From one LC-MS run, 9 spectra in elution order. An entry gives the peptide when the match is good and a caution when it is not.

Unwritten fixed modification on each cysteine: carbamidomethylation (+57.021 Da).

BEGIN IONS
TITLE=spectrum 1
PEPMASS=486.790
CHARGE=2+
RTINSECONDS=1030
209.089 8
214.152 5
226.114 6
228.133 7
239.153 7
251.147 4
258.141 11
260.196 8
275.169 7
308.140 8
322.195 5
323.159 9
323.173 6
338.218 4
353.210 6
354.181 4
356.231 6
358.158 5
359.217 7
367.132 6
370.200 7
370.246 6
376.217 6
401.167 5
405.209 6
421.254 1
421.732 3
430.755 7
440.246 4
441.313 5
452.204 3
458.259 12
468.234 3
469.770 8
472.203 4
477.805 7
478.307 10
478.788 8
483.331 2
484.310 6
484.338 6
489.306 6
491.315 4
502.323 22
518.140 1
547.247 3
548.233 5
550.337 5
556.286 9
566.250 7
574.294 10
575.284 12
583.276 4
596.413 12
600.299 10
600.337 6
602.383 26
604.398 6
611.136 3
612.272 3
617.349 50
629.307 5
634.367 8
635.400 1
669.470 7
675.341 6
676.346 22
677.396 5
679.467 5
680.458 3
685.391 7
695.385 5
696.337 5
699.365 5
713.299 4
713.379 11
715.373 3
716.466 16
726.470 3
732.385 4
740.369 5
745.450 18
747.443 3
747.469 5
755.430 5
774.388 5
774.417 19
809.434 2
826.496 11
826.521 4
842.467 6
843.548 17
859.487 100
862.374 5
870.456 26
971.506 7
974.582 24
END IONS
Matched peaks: {"859.487": "y7", "617.349": "y5", "502.323": "y4", "745.450": "y6", "713.379": "b6", "600.299": "b5", "260.196": "y2", "685.391": "a6", "228.133": "b2", "484.310": "y4-H2O", "356.231": "b3", "842.467": "y7-NH3", "358.158": "int(DEI)", "695.385": "b6-H2O", "583.276": "b5-NH3", "338.218": "b3-H2O", "421.732": "y7-NH3²⁺", "809.434": "b7-NH3"}
Ranked matches:
- LNKDEIIK (high)

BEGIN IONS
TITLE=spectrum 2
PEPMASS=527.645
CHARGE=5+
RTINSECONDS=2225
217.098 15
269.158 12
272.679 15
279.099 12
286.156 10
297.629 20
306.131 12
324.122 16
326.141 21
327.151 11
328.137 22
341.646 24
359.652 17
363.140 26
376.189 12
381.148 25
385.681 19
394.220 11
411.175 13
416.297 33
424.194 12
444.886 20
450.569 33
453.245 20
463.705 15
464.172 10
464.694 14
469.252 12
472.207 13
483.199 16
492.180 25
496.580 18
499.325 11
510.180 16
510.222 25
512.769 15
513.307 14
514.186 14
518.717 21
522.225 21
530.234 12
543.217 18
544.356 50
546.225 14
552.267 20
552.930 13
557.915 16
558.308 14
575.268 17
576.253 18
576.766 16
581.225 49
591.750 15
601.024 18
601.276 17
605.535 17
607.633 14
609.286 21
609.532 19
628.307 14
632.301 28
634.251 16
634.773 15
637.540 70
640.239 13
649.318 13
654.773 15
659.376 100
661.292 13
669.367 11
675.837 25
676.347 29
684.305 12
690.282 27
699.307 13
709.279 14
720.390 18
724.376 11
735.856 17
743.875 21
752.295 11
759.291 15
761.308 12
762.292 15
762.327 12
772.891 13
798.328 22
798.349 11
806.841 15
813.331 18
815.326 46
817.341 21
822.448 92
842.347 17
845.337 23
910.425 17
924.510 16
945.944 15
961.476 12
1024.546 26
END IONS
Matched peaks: {"659.376": "y5", "822.448": "y6", "544.356": "y4", "581.225": "b5", "815.326": "b7", "416.297": "y3", "450.569": "y11³⁺", "363.140": "int(ENH-H2O)", "1024.546": "y8", "381.148": "int(ENH)", "743.875": "y12²⁺", "453.245": "y7-H2O²⁺", "910.425": "y15²⁺", "634.251": "b11-H2O²⁺", "272.679": "y4²⁺", "512.769": "y8²⁺", "546.225": "b9²⁺"}
Ranked matches:
- AENHEFSFEGHPNNTTYDQLKR (fairly high)

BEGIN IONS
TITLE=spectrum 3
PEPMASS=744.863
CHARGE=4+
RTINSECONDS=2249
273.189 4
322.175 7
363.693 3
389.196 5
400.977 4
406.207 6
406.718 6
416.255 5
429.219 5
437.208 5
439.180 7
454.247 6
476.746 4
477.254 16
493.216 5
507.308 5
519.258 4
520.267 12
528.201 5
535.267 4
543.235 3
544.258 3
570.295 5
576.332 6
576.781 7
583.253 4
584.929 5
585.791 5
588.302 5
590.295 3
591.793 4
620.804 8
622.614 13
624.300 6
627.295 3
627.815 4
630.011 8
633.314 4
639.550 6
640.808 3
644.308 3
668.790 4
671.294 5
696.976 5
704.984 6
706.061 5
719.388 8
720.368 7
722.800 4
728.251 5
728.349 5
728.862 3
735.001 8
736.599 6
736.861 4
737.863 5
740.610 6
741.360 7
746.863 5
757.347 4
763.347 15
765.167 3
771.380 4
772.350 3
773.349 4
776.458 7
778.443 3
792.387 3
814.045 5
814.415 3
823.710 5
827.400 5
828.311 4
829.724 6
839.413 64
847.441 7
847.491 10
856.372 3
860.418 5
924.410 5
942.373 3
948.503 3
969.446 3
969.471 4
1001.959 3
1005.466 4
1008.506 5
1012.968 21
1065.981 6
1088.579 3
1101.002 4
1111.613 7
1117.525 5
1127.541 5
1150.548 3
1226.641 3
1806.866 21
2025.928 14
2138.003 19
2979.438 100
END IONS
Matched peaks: {"839.413": "b8", "1012.968": "y20²⁺", "1806.866": "y18", "2138.003": "y21", "763.347": "b23³⁺", "622.614": "b19³⁺", "520.267": "b10²⁺", "847.491": "y8", "576.781": "b11-H2O²⁺", "776.458": "y7", "1111.613": "y10", "740.610": "prec-NH3⁴⁺", "576.332": "y5", "585.791": "b11²⁺", "588.302": "b6", "570.295": "b6-H2O", "1117.525": "y22-H2O²⁺", "924.410": "b19-H2O²⁺", "860.418": "y17²⁺", "476.746": "b9²⁺", "633.314": "y12-NH3²⁺", "1101.002": "b22²⁺", "969.446": "y19²⁺"}
Ranked matches:
- RAVSSSHNISMSGGGEHGNYTASITSIQK (fairly high)

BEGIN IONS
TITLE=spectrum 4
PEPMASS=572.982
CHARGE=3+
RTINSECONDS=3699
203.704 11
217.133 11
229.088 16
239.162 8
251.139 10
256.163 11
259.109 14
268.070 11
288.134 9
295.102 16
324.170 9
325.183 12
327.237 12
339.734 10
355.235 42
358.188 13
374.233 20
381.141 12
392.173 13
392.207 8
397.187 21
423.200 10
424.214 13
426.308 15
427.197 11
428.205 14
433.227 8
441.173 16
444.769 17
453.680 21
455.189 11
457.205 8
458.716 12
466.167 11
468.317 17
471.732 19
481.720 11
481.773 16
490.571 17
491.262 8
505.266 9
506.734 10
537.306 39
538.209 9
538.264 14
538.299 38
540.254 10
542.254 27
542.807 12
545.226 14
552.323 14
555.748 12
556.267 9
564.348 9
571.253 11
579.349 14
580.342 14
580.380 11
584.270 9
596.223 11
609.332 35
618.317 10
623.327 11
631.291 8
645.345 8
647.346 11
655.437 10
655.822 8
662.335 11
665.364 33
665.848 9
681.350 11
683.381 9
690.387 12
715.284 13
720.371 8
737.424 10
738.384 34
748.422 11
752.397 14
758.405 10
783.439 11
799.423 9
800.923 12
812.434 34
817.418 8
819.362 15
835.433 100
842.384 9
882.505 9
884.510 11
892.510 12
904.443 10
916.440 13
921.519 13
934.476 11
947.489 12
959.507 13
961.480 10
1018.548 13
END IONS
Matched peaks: {"835.433": "y7", "538.299": "y4", "609.332": "y5", "738.384": "y6", "481.773": "b9-NH3²⁺", "426.308": "b4", "327.237": "b3", "800.923": "y14-NH3²⁺", "882.505": "b8", "817.418": "y7-H2O", "720.371": "y6-H2O"}
Ranked matches:
- VKVVINNDPEAPFFK (fairly high)

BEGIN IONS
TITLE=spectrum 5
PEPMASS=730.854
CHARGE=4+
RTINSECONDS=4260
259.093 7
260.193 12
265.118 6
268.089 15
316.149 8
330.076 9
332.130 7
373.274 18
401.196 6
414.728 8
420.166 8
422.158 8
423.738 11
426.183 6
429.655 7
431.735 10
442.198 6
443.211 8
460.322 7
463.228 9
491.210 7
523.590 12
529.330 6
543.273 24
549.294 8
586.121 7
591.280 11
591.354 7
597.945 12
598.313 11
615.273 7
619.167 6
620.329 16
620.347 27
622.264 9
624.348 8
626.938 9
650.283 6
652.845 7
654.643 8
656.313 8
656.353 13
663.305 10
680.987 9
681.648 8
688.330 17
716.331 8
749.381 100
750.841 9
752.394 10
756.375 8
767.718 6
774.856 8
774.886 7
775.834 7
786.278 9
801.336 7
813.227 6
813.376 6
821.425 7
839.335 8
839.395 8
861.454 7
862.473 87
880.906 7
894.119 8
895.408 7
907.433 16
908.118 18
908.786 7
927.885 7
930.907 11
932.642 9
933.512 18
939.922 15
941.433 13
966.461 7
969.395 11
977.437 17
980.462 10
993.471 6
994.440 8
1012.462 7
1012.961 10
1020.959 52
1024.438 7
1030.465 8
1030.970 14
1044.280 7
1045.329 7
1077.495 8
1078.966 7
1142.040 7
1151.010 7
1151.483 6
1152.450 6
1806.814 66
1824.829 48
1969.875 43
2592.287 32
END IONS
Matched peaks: {"749.381": "y6", "862.473": "y7", "1806.814": "b17-H2O", "1020.959": "b19-H2O²⁺", "1824.829": "b17", "1969.875": "b18-H2O", "620.347": "y5", "933.512": "y8", "373.274": "y3", "907.433": "y24³⁺", "260.193": "y2", "969.395": "b9", "431.735": "y7²⁺", "663.305": "b18³⁺", "774.856": "b15-H2O²⁺", "839.395": "b16-H2O²⁺", "994.440": "b18²⁺", "422.158": "int(EEY)", "1077.495": "b20-H2O²⁺", "443.211": "int(EAEL)", "259.093": "int(EE)", "460.322": "y4", "1151.010": "b21²⁺", "1142.040": "b21-H2O²⁺", "1151.483": "b11-H2O", "1152.450": "b11-NH3"}
Ranked matches:
- EAEGTSHQEAELKGVEEYAIECSILK (fairly high)

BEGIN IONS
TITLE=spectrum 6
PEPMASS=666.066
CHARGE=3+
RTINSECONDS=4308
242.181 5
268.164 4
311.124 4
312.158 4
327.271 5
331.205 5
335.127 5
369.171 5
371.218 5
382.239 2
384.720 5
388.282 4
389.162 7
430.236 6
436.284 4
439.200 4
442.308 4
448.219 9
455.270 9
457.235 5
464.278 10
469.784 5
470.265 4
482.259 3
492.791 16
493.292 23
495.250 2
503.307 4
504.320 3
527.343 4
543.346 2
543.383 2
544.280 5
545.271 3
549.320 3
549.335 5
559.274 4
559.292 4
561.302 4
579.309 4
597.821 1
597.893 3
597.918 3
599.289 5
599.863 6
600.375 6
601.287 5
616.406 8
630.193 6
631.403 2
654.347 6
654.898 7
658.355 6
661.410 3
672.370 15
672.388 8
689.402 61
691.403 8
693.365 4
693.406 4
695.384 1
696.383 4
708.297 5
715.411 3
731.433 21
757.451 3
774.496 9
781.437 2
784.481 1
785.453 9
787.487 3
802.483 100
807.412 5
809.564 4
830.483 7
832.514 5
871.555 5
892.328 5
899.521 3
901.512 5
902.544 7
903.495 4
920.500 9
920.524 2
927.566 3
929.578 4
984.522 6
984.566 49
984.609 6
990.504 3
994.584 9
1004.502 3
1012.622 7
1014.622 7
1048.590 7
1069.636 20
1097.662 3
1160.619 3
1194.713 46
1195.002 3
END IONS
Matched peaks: {"802.483": "b7", "689.402": "b6", "984.566": "y9", "1194.713": "y11", "731.433": "y6", "1069.636": "b10", "492.791": "y9²⁺", "672.370": "b6-NH3", "464.278": "y8²⁺", "785.453": "b7-NH3", "455.270": "y8-H2O²⁺", "448.219": "int(INGY)", "616.406": "y5", "1012.622": "b9", "549.335": "y10²⁺", "327.271": "a3", "312.158": "int(PVD)", "1097.662": "y10", "927.566": "y8", "899.521": "b8", "784.481": "b7-H2O"}
Ranked matches:
- KIINGYIPIGPVDLDLKK (fairly high)

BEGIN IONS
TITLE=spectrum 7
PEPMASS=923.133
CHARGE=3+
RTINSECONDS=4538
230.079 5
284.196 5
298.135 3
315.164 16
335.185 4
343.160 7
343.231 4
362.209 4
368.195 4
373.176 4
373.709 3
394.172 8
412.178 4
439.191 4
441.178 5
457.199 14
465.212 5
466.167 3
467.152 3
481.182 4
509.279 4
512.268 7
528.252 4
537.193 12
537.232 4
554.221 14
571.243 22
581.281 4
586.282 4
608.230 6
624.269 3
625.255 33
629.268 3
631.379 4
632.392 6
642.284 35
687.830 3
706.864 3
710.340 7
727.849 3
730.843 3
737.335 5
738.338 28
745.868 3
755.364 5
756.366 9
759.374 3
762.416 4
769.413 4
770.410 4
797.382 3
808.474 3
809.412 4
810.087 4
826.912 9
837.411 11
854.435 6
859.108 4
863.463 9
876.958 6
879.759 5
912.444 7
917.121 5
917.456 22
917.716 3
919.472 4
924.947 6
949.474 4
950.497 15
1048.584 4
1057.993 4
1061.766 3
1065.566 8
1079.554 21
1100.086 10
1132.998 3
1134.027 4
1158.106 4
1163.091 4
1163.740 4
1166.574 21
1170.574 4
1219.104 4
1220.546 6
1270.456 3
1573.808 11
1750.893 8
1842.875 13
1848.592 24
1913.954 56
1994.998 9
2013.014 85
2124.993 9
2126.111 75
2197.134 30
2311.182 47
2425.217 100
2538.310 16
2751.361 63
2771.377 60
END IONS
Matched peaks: {"2425.217": "y21", "2013.014": "y17", "2126.111": "y18", "1913.954": "y16", "2311.182": "y20", "642.284": "b7", "625.255": "b7-NH3", "2197.134": "y19", "738.338": "b8-NH3", "571.243": "b6", "917.456": "prec-NH3³⁺", "1079.554": "y9", "1166.574": "y10", "2538.310": "y22", "315.164": "a4", "950.497": "y8", "554.221": "b6-NH3", "457.199": "b5", "837.411": "b9-NH3", "863.463": "y7", "1994.998": "y17-H2O", "1750.893": "y15", "343.160": "b4", "854.435": "b9", "917.121": "prec-H2O³⁺", "755.364": "b8", "230.079": "b3", "284.196": "int(AIV)", "362.209": "int(VYV)", "439.191": "b5-H2O", "762.416": "y6", "631.379": "y5", "624.269": "b7-H2O"}
Ranked matches:
- GGDLNNAIVYVDKEISESTMENLKK (high)

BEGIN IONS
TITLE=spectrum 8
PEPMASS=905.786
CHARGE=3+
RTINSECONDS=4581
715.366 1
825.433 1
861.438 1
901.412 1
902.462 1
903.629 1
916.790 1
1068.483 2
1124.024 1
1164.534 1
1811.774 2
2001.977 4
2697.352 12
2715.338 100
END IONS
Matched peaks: {"2715.338": "prec", "2001.977": "y17", "1068.483": "y9", "861.438": "b7", "1164.534": "y20-NH3²⁺"}
Ranked matches:
- ELKVEDFKPLADYVDQTFTAEEK (low)

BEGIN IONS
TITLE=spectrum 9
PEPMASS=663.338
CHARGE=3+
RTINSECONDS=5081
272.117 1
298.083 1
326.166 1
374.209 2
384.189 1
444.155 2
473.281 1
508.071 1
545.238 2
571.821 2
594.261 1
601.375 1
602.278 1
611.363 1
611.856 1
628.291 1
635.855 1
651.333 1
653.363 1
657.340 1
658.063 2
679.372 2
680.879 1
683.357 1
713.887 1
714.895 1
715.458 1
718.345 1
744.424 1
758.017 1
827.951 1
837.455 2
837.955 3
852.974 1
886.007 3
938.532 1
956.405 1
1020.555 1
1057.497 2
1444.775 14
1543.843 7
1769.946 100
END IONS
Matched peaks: {"1769.946": "y16", "1444.775": "y13", "1543.843": "y14", "374.209": "y3", "444.155": "b4", "571.821": "y10²⁺", "679.372": "y12²⁺", "827.951": "y15-H2O²⁺", "601.375": "y5", "628.291": "int(PEVSSQ)", "635.855": "y11²⁺", "713.887": "y13-H2O²⁺", "473.281": "y4"}
Ranked matches:
- GCPEVSSQALEDLKVQAR picked at isotope +1 (fairly high)

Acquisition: Taxon: Flavobacterium johnsoniae. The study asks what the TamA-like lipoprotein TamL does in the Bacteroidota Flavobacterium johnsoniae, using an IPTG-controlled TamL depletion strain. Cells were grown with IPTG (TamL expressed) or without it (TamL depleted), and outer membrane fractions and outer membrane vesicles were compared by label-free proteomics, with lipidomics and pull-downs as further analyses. Recorded for this sample: medium: CYE medium. Protein cleavage by trypsin. Which instrument? timsTOF Pro.